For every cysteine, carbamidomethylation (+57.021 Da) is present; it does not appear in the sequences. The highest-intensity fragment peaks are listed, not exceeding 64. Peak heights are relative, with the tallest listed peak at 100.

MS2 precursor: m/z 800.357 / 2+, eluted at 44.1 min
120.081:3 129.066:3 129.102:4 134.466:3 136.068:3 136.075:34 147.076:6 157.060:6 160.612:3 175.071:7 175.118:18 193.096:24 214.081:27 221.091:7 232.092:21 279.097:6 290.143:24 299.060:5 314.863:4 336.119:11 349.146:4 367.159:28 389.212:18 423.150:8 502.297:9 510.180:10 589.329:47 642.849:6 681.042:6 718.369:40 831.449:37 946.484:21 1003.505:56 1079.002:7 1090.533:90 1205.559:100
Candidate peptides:
1. SSGYDSGDIESLVDR	99%
Mods: none | Calculated monoisotopic mass: 1598.7060 Da | Backbone bonds with an ion: 13 of 14 | Protein: Kinesin-like protein KIF1B (KIF1B, O60333) | Protein positions: 1563-1577 | Neutral mass: 1598.699 Da | Order taken from the database: none
Peak identities:
120.081 3 unassigned
129.066 3 unassigned
129.102 4 unassigned
134.466 3 unassigned
136.068 3 unassigned
136.075 34 Imm-Y
147.076 6 a2
157.060 6 b2-H2O
160.612 3 unassigned
175.071 7 b2
175.118 18 y1
193.096 24 internal GY-CO
214.081 27 b3-H2O
221.091 7 internal GY
232.092 21 b3
279.097 6 internal YD
290.143 24 y2
299.060 5 unassigned
314.863 4 unassigned
336.119 11 internal GYD
349.146 4 unassigned
367.159 28 unassigned
389.212 18 y3
423.150 8 internal SGYD
502.297 9 y4
510.180 10 b5
589.329 47 y5
642.849 6 unassigned
681.042 6 unassigned
718.369 40 y6
831.449 37 y7
946.484 21 y8
1003.505 56 y9
1079.002 7 unassigned
1090.533 90 y10
1205.559 100 y11

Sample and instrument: The sample was prepared from Homo sapiens. Ions fragmented via HCD.